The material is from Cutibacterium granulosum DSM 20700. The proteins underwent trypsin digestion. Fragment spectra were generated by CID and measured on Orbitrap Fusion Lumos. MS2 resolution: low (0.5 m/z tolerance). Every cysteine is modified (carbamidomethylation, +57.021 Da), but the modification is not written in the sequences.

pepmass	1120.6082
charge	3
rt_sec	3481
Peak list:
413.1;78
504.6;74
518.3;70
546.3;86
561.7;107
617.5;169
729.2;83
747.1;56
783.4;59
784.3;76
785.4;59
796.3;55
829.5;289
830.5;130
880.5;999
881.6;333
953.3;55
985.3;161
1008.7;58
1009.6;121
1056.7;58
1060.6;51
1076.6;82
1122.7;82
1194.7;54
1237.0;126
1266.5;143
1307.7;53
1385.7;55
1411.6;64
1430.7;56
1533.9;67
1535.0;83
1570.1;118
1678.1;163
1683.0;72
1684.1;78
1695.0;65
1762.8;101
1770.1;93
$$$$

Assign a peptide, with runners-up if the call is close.
1) RYIIAPDGVSQGQAILSGPEADIKPGNNLPLR [secure]

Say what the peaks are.
546.3: b4
561.7: y10++
617.5: b5
729.2: b14++
783.4: y7
796.3: y15++
829.5: b7
830.5: b7 isotope
880.5: y8
881.6: y8 isotope
985.3: b9
1008.7: y9
1237.0: y11
1266.5: y25++
1307.7: y12
1385.7: b13
1533.9: y14
1570.1: b15
1678.1: y16
1683.0: b16
1684.1: b16 isotope
1770.1: b17

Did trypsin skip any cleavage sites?
1, on the C-terminal side of R1.

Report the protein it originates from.
Large ribosomal subunit protein uL2 (rplB, U1F6P6), residues 103 to 134 (other genes whose proteins hold it: 1).